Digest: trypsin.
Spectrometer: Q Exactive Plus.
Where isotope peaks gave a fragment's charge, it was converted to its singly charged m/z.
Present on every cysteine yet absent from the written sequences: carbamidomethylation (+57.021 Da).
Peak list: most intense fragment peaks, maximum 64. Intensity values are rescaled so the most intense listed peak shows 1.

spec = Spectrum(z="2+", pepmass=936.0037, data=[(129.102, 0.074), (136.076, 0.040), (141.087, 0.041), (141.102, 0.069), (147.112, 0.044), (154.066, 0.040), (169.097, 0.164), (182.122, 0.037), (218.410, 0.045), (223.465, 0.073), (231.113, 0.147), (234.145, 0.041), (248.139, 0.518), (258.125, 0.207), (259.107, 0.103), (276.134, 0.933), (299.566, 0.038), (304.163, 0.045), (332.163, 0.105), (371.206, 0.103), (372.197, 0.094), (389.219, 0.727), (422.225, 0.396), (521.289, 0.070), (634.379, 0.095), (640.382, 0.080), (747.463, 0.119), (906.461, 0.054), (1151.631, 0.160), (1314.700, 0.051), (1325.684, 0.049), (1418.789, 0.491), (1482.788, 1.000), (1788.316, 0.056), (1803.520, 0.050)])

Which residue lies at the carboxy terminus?
Lysine [K].

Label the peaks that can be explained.
y1-H2O 129.102 | imm Y 136.076 | internal PA-CO 141.102 | y1 147.112 | internal PA 169.097 | y2 234.145 | a2 248.139 | b2-H2O 258.125 | b2-NH3 259.107 | b2 276.134 | internal PAY 332.163 | b3-H2O 371.206 | b3-NH3 372.197 | b3 389.219 | y4 422.225 | y5 521.289 | y6 634.379 | y7 747.463 | y11 1151.631 | y12 1314.700 | y14-CH4SO 1418.789 | y14 1482.788

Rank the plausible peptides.
QFLPAYSM(ox)GILLVSTSK
Certainty: 0.99
Not ruled out: none

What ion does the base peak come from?
The peak at m/z 1482.788 is y14: the last 14 residues (PAYSMGILLVSTSK), charge 1+.